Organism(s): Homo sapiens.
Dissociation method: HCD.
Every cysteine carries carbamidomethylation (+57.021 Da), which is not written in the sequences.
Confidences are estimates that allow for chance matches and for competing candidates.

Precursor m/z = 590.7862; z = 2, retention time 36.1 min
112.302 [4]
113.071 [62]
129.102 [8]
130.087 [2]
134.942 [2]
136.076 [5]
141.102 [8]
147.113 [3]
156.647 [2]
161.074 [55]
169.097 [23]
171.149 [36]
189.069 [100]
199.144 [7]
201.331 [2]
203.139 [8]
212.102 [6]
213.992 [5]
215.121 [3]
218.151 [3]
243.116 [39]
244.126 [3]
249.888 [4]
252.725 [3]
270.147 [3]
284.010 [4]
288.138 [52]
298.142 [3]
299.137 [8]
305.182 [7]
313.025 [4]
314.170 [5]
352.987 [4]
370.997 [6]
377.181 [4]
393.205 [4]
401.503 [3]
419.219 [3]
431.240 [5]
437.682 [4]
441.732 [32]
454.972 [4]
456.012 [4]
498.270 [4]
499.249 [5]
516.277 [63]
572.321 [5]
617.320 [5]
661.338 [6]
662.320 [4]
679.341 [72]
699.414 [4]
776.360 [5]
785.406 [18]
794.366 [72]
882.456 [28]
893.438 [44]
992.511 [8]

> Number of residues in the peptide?
The peptide is 11 residues long.

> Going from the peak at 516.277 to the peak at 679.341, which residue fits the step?
The step is 163.064; tyrosine (Y) has residue mass 163.063 and matches it.

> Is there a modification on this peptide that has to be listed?
No modifications to list.

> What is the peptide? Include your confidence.
GMVVDYPNSAK
Conf.: high

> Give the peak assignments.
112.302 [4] [unassigned]
113.071 [62] [unassigned]
129.102 [8] [y1-18]
130.087 [2] [y1-17]
134.942 [2] [unassigned]
136.076 [5] [imm(Y)]
141.102 [8] [unassigned]
147.113 [3] [y1]
156.647 [2] [unassigned]
161.074 [55] [a2]
169.097 [23] [unassigned]
171.149 [36] [int(VV-28)]
189.069 [100] [b2]
199.144 [7] [int(VV)]
201.331 [2] [unassigned]
203.139 [8] [unassigned]
212.102 [6] [int(PN)]
213.992 [5] [unassigned]
215.121 [3] [unassigned]
218.151 [3] [y2]
243.116 [39] [unassigned]
244.126 [3] [unassigned]
249.888 [4] [unassigned]
252.725 [3] [unassigned]
270.147 [3] [unassigned]
284.010 [4] [unassigned]
288.138 [52] [b3]
298.142 [3] [unassigned]
299.137 [8] [int(PNS)]
305.182 [7] [y3]
313.025 [4] [unassigned]
314.170 [5] [int(VVD)]
352.987 [4] [unassigned]
370.997 [6] [unassigned]
377.181 [4] [unassigned]
393.205 [4] [unassigned]
401.503 [3] [unassigned]
419.219 [3] [unassigned]
431.240 [5] [unassigned]
437.682 [4] [unassigned]
441.732 [32] [unassigned]
454.972 [4] [unassigned]
456.012 [4] [unassigned]
498.270 [4] [y5-18]
499.249 [5] [y5-17]
516.277 [63] [y5]
572.321 [5] [unassigned]
617.320 [5] [unassigned]
661.338 [6] [unassigned]
662.320 [4] [y6-17]
679.341 [72] [y6]
699.414 [4] [unassigned]
776.360 [5] [y7-18]
785.406 [18] [unassigned]
794.366 [72] [y7]
882.456 [28] [unassigned]
893.438 [44] [y8]
992.511 [8] [y9]

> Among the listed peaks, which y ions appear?
y1, y2, y3, y5, y6, y7, y8 and y9.

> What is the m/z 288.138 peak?
The m/z 288.138 peak is b3, meaning the first 3 residues (GMV), charge 1+.